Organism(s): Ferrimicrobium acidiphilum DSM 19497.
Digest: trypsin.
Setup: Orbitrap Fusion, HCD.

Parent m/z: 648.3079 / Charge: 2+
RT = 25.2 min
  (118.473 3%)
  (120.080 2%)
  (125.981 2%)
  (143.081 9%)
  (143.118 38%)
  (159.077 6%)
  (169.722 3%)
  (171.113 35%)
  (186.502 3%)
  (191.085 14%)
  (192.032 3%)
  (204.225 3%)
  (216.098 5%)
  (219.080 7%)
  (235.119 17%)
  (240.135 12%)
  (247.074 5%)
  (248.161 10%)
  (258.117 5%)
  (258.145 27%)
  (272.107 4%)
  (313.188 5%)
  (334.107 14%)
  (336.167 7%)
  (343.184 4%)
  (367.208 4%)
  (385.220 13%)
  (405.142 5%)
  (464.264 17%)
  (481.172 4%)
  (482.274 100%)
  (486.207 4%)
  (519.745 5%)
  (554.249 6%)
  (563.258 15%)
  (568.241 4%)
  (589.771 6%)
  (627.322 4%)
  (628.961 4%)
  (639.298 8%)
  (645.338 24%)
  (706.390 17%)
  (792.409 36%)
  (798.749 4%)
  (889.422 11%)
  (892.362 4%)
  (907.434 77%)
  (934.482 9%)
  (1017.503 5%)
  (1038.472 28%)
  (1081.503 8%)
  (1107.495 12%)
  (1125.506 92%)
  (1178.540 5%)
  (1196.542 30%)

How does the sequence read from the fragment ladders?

The precursor at m/z 648.3079, charge 2+, has a neutral mass of 1294.601 Da.

y fragments, read from the C-terminus, starting with one water and one proton (19.018):
y2 248.161: +229.143 = a gap that could be K + T
y3 385.220: +137.059 = H
y4 482.274: +97.054 = P
y5 645.338: +163.064 = Y
y6 792.409: +147.071 = F
y7 907.434: +115.025 = D
y8 1038.472: +131.038 = M
y9 1125.506: +87.034 = S
y10 1196.542: +71.036 = A
From the last y ion to the whole peptide (MH+): 99.07 = V

b series, read from the N-terminus, starting from a proton (1.007):
b2 171.113: +170.106 = a gap that could be A + V, or G + L/I
b3 258.145: +87.032 = S

So far the sequence reads VASMDFYPH<gap 229.143>, with masses in place of the unread parts.

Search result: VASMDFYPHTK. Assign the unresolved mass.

229.143 Da is TK, whose residues add up to 229.143.
Peptide mass: 1294.602 Da (calculated).

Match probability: 99%
Matched peaks: imm. F at 120.08; a2 at 143.12; int(AS) at 159.08; b2 at 171.11; int(SM-CO) at 191.09; int(SM) at 219.08; int(PH) at 235.12; b3-H2O at 240.14; int(MD) at 247.07; y2 at 248.16; b3 at 258.15; int(SMD) at 334.11; int(PHT) at 336.17; y3-H2O at 367.21; y3 at 385.22; int(ASMD) at 405.14; y4-H2O at 464.26; y4 at 482.27; b5-H2O at 486.21; y8++ at 519.75; y9-H2O++ at 554.25; y9++ at 563.26; y10-H2O++ at 589.77; y5-H2O at 627.32; precursor-H2O++ at 639.30; y5 at 645.34; y6 at 792.41; y7-H2O at 889.42; y7 at 907.43; y8 at 1038.47; y9-H2O at 1107.50; y9 at 1125.51; y10-H2O at 1178.54; y10 at 1196.54